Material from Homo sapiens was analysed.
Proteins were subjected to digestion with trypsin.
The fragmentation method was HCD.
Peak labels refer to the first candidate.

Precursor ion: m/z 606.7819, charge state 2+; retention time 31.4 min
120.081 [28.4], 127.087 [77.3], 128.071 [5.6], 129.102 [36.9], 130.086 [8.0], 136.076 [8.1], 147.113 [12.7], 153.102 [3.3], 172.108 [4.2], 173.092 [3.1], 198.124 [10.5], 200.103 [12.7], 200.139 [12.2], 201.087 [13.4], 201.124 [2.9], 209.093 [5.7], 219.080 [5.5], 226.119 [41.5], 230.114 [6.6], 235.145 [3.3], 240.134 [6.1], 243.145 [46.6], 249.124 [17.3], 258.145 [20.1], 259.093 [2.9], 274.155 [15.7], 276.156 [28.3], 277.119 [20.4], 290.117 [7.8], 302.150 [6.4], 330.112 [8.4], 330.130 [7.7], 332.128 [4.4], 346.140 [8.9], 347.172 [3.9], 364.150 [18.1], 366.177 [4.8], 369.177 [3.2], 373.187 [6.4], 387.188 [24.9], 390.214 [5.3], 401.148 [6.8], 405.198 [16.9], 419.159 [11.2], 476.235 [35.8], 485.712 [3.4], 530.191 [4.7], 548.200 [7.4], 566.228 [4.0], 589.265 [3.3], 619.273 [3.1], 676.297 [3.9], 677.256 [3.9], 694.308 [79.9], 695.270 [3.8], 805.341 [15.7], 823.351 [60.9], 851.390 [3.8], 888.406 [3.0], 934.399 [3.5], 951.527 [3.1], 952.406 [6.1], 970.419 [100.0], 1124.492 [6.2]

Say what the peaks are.
147.113 y1
276.156 y2
405.198 y3
476.235 y4
694.308 y6
823.351 y7
970.419 y8
485.712 y8++
243.145 b2
390.214 b3
129.102 y1-H2O
130.086 y1-NH3
258.145 y2-H2O
387.188 y3-H2O
676.297 y6-H2O
805.341 y7-H2O
952.406 y8-H2O
226.119 b2-NH3
373.187 b3-NH3
589.265 b5-NH3
173.092 internal-AE-CO
201.087 internal-AE
219.080 internal-SM
249.124 internal-FE-CO
259.093 internal-EE
277.119 internal-FE
290.117 internal-SMA
330.130 internal-AEE
332.128 internal-MAE
346.140 internal-FES-H2O
364.150 internal-FES
419.159 internal-ESMA
120.081 imm. F

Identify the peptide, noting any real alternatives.
1) [+43.0058]-AKFESMAEEK, high, 95%